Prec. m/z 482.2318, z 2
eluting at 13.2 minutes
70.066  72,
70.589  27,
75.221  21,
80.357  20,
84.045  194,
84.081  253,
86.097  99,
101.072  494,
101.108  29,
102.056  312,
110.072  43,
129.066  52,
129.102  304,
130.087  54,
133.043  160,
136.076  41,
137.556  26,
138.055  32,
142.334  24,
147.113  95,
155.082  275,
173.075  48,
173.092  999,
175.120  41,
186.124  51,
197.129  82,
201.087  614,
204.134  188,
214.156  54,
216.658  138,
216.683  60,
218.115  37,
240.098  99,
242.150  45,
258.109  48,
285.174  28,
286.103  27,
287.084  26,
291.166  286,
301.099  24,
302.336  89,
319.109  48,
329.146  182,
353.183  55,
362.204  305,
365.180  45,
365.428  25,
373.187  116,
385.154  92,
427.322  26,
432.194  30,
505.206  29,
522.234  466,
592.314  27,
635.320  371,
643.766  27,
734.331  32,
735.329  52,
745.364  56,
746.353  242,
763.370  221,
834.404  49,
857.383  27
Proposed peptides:
  AEQLC(cam)ASGK (high)
PTMs: carbamidomethylation on C5 | Elemental formula: C38H66N12O15S | Explained intensity: 80% | Precursor neutral mass: 962.449 Da
Matched peaks: 147.11 (y1 +K); 204.13 (y2 +G); 291.17 (y3 +S); 362.20 (y4 +A); 522.23 (y5 +C(cam)); 635.32 (y6 +L); 763.37 (y7 +Q); 201.09 (b2 +AE); 329.15 (b3 +Q); 129.10 (y1-H2O); 130.09 (y1-NH3); 186.12 (y2-H2O); 505.21 (y5-NH3); 745.36 (y7-H2O); 746.35 (y7-NH3); 373.19 (y7-H2O++); 173.09 (a2); 214.16 (int. QL-CO); 240.10 (int. EQ-H2O); 242.15 (int. QL); 258.11 (int. EQ); 301.10 (int. C(cam)AS-H2O); 319.11 (int. C(cam)AS); 432.19 (int. LC(cam)AS); 84.05 (imm. E-H2O); 84.08 (imm. K-NH3); 86.10 (imm. L/I); 101.07 (imm. Q); 101.11 (imm. K); 102.06 (imm. E); 133.04 (imm. C(cam))

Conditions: Sample organism: Giardia duodenalis assemblage B. The digesting enzyme was trypsin. How were the spectra acquired? On Q Exactive HF, using HCD.